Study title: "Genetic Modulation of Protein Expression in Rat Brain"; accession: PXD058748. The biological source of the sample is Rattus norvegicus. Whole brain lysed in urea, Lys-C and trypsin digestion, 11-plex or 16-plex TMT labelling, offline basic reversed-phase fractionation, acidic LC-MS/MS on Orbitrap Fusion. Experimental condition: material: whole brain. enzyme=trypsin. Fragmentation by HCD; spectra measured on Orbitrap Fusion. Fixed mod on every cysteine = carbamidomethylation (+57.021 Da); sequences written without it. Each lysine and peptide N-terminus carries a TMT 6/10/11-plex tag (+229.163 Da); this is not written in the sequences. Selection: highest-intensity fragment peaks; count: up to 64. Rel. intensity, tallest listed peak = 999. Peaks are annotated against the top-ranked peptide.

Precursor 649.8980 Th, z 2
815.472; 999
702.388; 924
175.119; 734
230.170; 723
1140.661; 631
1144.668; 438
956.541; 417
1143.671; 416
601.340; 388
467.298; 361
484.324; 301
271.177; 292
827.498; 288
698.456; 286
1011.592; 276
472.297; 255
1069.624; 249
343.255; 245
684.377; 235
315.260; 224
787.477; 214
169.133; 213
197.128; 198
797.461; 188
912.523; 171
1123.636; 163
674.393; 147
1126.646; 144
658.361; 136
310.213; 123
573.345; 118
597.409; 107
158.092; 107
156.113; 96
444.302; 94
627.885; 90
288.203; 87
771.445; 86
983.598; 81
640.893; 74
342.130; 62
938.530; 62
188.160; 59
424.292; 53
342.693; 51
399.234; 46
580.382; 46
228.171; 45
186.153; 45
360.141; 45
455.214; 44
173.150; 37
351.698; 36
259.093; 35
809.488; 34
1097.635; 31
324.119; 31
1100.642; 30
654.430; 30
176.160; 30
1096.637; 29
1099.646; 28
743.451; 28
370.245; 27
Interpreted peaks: 175.119: y1, 288.203: y2, 484.324: y4, 597.409: y5, 698.456: y6, 827.498: y7, 956.541: y8, 343.255: b1, 472.297: b2, 601.340: b3, 702.388: b4, 815.472: b5, 912.523: b6, 1011.592: b7, 158.092: y1-17, 271.177: y2-17, 370.245: y3-17, 467.298: y4-17, 580.382: y5-17, 809.488: y7-18, 938.530: y8-18, 684.377: b4-18, 797.461: b5-18, 315.260: a1, 444.302: a2, 573.345: a3, 674.393: a4, 787.477: a5, 983.598: a7, 640.893: precursor-18^2, 169.133: PV-28 internal, 197.128: PV internal, 259.093: EE internal, 310.213: LPV internal, 342.130: EET-18 internal, 360.141: EET internal, 230.170: cleaved tag
Candidate: LEETLPVIR, 0.99
Modified residues: only the fixed ones | Molecular formula: C56[13C]4H104N13[15N]O17 | Calculated monoisotopic mass: 1297.7808 Da | Precursor mass error: +0.5 ppm | Explained intensity: 75% | Source protein: ATPase Get3 (Get3, G3V9T7) | Organism: Rattus norvegicus | Precursor neutral mass: 1297.781 Da | Order not fixed by the main ion series: none